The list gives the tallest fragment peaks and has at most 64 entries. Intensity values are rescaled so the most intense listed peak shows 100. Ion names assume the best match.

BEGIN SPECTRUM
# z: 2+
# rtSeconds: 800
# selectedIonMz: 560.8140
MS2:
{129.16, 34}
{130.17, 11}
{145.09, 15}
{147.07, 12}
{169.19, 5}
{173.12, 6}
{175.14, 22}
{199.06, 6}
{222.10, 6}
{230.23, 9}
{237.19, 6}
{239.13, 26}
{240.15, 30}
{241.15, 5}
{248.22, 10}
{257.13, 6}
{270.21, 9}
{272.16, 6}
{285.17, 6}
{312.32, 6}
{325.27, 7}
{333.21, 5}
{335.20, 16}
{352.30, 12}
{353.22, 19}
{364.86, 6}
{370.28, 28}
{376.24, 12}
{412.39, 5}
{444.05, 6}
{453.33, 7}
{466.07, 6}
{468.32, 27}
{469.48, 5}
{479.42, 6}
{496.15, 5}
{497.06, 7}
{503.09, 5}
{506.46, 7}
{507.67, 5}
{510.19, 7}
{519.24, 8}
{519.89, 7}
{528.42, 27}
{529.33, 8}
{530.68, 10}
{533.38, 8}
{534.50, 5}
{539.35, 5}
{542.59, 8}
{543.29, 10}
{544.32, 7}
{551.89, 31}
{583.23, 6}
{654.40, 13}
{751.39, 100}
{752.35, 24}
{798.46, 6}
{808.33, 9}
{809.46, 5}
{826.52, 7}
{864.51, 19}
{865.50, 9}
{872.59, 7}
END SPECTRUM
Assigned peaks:
175.14 y1
239.13 b2-H2O
240.15 b2-NH3
257.13 b2
312.32 y2
352.30 b3-H2O
353.22 b3-NH3
370.28 b3
376.24 y7 2+
468.32 y4
469.48 y4 isotope
551.89 precursor-H2O 2+
583.23 y5
654.40 y6
751.39 y7
752.35 y7 isotope
809.46 b8
864.51 y8
865.50 y8 isotope
Call: QKIPADGVHR
Match confidence: 0.99
Monoisotopic mass: 1119.6149 Da
Explained intensity: 51%
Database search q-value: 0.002
Protein match: Histone-lysine N-methyltransferase 2A (KMT2A, Q03164)
Position in protein: 1391-1400
Organism: Homo sapiens

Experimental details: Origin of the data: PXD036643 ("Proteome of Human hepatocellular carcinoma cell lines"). Biological source: Homo sapiens. Experimental condition: run type: fraction series; strain: HCCLM3; material: cultured cells; health: hepatocellular carcinoma; medium: DMEM with 10% fetal bovine serum; extract: whole-cell lysate tryptic peptides, high-pH reversed-phase fractionated; fraction: 3. Proteins were cut into peptides with trypsin. Recorded with HCD fragmentation (instrument: Q Exactive HF). Fragment masses are of low resolution, good to about 0.5 m/z.